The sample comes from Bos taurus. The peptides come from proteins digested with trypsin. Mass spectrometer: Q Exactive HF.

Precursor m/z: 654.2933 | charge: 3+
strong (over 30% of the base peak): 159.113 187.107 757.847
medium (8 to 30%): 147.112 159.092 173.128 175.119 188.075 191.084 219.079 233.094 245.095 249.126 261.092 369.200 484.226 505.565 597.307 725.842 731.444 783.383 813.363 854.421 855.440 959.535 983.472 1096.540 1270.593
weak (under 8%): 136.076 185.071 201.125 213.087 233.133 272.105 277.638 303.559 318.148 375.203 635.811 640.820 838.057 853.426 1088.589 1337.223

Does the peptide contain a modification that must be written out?
Yes: oxidation on M6 and propionamide on C7.

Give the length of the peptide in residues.
Its length is 16 residues.

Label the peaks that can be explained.
159.113 -> a2, 757.847 -> y12(2+), 187.107 -> b2, 369.200 -> y3, 854.421 -> y7, 597.307 -> y5, 983.472 -> y8, 484.226 -> y4, 175.119 -> y1, 159.092 -> immonium W, 783.383 -> y6, 245.095 -> int PM(ox), 725.842 -> y12-64(2+), 1270.593 -> y10, 261.092 -> int ME, 1096.540 -> y9, 233.094 -> int ME-28, 813.363 -> y13-18(2+), 318.148 -> b3, 635.811 -> y10(2+)

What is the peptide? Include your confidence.
SVMEPM(ox)C(pam)LEAWLDGHR
Certainty: 0.99

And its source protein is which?
3-hydroxyanthranilate 3,4-dioxygenase (HAAO, Q0VCA8), residues 176 to 191.

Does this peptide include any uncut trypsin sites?
None present.

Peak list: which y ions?
y1, y3, y4, y5, y6, y7, y8, y9, y10 and y12.

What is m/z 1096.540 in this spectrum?
The ion y9 accounts for m/z 1096.540: the last 9 residues (LEAWLDGHR), charge 1+.